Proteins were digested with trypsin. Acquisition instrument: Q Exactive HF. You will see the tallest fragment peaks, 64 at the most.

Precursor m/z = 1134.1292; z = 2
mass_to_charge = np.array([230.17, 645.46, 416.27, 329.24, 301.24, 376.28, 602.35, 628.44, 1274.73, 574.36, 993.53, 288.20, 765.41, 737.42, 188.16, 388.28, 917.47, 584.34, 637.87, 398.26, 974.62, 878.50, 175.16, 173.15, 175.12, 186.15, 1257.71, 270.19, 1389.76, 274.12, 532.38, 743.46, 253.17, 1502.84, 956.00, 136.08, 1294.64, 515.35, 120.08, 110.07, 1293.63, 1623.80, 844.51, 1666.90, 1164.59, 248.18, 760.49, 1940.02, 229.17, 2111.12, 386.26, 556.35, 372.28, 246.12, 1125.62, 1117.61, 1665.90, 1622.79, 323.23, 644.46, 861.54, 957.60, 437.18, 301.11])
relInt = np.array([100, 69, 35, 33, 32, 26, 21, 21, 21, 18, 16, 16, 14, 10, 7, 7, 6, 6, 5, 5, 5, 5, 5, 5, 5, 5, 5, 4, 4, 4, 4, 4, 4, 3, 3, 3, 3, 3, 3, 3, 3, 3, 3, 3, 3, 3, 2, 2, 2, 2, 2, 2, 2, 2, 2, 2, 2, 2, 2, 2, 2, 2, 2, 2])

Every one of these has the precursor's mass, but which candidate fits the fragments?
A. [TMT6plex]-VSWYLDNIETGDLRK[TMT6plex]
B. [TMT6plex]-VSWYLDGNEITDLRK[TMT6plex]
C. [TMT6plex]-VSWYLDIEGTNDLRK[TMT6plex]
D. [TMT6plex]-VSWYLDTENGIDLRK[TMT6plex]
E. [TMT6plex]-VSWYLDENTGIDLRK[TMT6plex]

The answer is B. Matching b and y ions: 16 for A, 20 for B, 16 for C, 16 for D and 16 for E.

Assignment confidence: high
Fragment annotation: 136.08 immonium Y, 230.17 intact tag, 246.12 SW-28 internal, 270.19 LR internal, 274.12 SW internal, 301.11 GNE internal, 301.24 a1, 329.24 b1, 376.28 y1, 388.28 a2, 398.26 b2-18, 416.27 b2, 437.18 SWY internal, 515.35 y2-17, 532.38 y2, 574.36 a3, 584.34 b3-18, 602.35 b3, 628.44 y3-17, 637.87 y9^2, 645.46 y3, 737.42 a4, 743.46 y4-17, 760.49 y4, 765.41 b4, 844.51 y5-17, 861.54 y5, 878.50 b5, 957.60 y6-17, 974.62 y6, 993.53 b6, 1125.62 prec-17^2, 1164.59 b8, 1257.71 y9-17, 1274.73 y9, 1293.63 b9, 1294.64 b9 M+1, 1389.76 y10, 1502.84 y11, 1622.79 b12, 1623.80 b12 M+1, 1665.90 y12, 1666.90 y12 M+1